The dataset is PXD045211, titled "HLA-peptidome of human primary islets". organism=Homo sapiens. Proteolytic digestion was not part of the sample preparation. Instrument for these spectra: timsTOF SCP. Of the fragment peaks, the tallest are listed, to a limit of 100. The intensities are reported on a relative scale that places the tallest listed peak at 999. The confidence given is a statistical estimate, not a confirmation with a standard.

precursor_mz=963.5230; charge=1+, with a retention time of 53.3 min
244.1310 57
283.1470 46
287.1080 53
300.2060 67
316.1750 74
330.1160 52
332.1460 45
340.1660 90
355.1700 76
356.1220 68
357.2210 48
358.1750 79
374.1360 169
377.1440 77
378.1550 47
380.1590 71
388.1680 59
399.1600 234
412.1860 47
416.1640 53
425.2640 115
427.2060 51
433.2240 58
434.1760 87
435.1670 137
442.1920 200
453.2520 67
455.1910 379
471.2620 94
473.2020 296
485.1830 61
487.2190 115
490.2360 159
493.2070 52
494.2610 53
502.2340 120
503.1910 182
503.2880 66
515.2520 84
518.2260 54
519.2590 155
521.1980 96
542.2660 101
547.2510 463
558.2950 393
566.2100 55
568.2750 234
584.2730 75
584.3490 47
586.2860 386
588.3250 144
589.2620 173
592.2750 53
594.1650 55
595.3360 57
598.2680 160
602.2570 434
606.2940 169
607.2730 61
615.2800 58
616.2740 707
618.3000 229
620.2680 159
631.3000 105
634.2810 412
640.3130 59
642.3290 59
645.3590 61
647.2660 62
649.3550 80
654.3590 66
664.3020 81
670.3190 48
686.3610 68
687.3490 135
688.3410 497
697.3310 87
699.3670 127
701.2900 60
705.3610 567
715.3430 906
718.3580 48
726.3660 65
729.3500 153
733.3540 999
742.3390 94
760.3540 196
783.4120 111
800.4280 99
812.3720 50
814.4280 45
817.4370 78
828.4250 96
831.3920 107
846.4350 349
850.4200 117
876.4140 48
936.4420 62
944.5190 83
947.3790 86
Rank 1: FIDGGGSVLV 99%
Elemental formula: C44H70N10O14
Precursor error: +8.7 ppm
Bonds covered: 6 of 9
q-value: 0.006
Source protein: Dolichyl-diphosphooligosaccharide--protein glycosyltransferase 48 kDa subunit (DDOST, P39656)
Species: Homo sapiens
Residues the ladder does not order: F1-D3
Fragment ions: 244.13 = internal GSV | 490.24 = b5 | 519.26 = a6 | 547.25 = b6 | 588.33 = y7 | 606.29 = a7 | 616.27 = b7-H2O | 634.28 = b7 | 705.36 = a8 | 715.34 = b8-H2O | 733.35 = b8 | 828.43 = b9-H2O | 846.44 = b9